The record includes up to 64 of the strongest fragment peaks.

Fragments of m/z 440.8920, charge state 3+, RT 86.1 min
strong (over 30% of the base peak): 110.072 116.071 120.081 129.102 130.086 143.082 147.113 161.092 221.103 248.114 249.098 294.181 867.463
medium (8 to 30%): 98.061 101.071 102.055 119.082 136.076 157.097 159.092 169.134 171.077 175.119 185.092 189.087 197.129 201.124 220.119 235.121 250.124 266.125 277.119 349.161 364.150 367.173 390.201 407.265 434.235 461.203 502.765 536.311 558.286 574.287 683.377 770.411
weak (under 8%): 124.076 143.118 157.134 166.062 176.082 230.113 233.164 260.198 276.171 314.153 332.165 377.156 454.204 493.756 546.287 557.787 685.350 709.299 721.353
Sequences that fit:
* STQHPSFELFK [99%]
Fragment matches:
- 147.113: y1
- 294.181: y2
- 407.265: y3
- 536.311: y4
- 683.377: y5
- 770.411: y6
- 867.463: y7
- 434.235: y7++
- 502.765: y8++
- 189.087: b2
- 454.204: b4
- 129.102: y1-H2O
- 130.086: y1-NH3
- 276.171: y2-H2O
- 493.756: y8-H2O++
- 557.787: y9-H2O++
- 558.286: y9-NH3++
- 171.077: b2-H2O
- 161.092: a2
- 157.097: int. PS-CO
- 185.092: int. PS
- 230.113: int. TQ
- 235.121: int. HP
- 266.125: int. QH
- 277.119: int. FE
- 349.161: int. TQH-H2O
- 364.150: int. SFE
- 367.173: int. TQH
- 390.201: int. FEL
- 461.203: int. PSFE
- 574.287: int. PSFEL
- 721.353: int. PSFELF
- 101.071: immonium Q
- 102.055: immonium E
- 110.072: immonium H
- 120.081: immonium F

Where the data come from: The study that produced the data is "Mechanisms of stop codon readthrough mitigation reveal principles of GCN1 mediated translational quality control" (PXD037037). The study's record names Caenorhabditis elegans and Homo sapiens. For digestion, trypsin was used. Peptides were fragmented with HCD and the spectra were recorded on Q Exactive HF.